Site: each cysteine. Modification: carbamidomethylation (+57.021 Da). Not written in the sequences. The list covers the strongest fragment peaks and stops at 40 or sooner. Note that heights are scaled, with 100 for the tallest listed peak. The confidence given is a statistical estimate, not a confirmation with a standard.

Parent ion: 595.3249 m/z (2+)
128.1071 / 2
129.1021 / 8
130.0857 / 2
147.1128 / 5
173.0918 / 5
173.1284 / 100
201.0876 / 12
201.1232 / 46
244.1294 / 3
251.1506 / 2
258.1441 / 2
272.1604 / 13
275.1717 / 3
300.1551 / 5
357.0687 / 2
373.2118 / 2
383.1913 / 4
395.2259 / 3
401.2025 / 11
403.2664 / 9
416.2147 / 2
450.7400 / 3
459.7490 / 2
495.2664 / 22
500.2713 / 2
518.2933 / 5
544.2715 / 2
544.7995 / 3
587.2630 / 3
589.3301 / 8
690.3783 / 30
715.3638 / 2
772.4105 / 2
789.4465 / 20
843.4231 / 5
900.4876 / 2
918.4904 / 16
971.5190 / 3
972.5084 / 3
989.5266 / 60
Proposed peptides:
  TVAEVTADKQK (99%)
Modified residues: none
Precursor error: +0.2 ppm
Explained intensity: 94%
Bonds covered: 10 of 10
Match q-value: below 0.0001
Taxon: Dicentrarchus labrax
What each peak is:
- 173.1284: a2
- 989.5266: y9
- 201.1232: b2
- 690.3783: y6
- 495.2664: y9^2
- 789.4465: y7
- 918.4904: y8
- 272.1604: b3
- 201.0876: int AE
- 401.2025: b4
- 403.2664: y3
- 129.1021: y1-H2O
- 589.3301: y5
- 518.2933: y4
- 173.0918: int TA
- 300.1551: int VAE
- 147.1128: y1
- 383.1913: b4-H2O
- 971.5190: y9-H2O
- 972.5084: y9-NH3
- 395.2259: y7^2
- 275.1717: y2
- 544.7995: y10^2
- 450.7400: y8-H2O^2
- 244.1294: int DK
- 258.1441: y2-NH3
- 130.0857: y1-NH3
- 416.2147: int TADK
- 500.2713: b5
- 459.7490: y8^2

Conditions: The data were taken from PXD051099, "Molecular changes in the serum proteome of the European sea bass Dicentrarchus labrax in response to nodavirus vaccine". The sample material stems from Dicentrarchus labrax. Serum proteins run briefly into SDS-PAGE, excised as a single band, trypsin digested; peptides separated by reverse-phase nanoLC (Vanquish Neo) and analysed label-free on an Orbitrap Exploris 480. Protease: trypsin. The mass spectrometer was Orbitrap Exploris 480.